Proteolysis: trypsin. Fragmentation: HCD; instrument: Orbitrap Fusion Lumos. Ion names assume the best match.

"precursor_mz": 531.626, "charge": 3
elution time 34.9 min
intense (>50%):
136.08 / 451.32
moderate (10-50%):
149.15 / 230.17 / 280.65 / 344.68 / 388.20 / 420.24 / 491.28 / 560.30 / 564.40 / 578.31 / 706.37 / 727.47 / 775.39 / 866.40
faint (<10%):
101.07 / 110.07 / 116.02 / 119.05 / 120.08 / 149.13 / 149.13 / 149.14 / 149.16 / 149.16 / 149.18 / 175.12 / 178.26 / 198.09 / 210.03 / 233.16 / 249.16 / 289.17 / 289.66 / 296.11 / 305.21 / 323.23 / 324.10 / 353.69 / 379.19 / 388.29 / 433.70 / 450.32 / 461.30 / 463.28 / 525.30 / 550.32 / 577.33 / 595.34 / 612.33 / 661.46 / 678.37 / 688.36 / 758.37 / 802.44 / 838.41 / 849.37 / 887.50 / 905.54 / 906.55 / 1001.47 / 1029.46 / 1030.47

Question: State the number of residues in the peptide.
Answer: It has 8 residues.

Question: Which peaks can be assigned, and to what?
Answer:
451.32: y1 +K[TMTpro]
564.40: y2 +I
727.47: y3 +Y
887.50: y4 +C[Carbamidomethyl]
420.24: b1 +[TMTpro]-D
491.28: b2 +A
578.31: b3 +S
706.37: b4 +Q
866.40: b5 +C[Carbamidomethyl]
1029.46: b6 +Y
560.30: b3-H2O
688.36: b4-H2O
849.37: b5-NH3
463.28: a2
550.32: a3
678.37: a4
838.41: a5
1001.47: a6
296.11: internal C[Carbamidomethyl]Y-CO
324.10: internal C[Carbamidomethyl]Y
101.07: Imm-Q
136.08: Imm-Y
305.21: whole tag
1030.47: b6 isotope

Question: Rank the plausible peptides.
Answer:
1) [TMTpro]-DASQC[Carbamidomethyl]YIK[TMTpro] [0.99]